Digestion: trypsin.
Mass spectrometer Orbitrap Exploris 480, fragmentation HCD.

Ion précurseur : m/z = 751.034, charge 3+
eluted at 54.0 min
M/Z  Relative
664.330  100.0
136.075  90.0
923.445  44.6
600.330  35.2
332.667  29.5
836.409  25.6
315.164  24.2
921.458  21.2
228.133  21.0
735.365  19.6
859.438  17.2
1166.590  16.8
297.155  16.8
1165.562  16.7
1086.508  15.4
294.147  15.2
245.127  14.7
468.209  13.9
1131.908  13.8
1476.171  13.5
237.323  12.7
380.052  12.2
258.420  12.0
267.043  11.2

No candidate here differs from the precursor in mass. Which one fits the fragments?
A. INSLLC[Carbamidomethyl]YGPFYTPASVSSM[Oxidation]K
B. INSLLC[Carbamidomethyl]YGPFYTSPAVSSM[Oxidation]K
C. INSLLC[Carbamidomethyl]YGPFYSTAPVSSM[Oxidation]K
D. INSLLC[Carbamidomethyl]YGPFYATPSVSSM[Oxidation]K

Answer: C

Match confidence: 0.99
Explained peaks: 136.075 Imm-Y | 228.133 b2 | 245.127 int(PF) | 294.147 y2 | 297.155 b3-H2O | 315.164 b3 | 332.667 y6²⁺ | 468.209 y4 | 600.330 y6-CH4SO | 664.330 y6 | 735.365 y7 | 836.409 y8 | 923.445 y9 | 1086.508 y10 | 1165.562 b10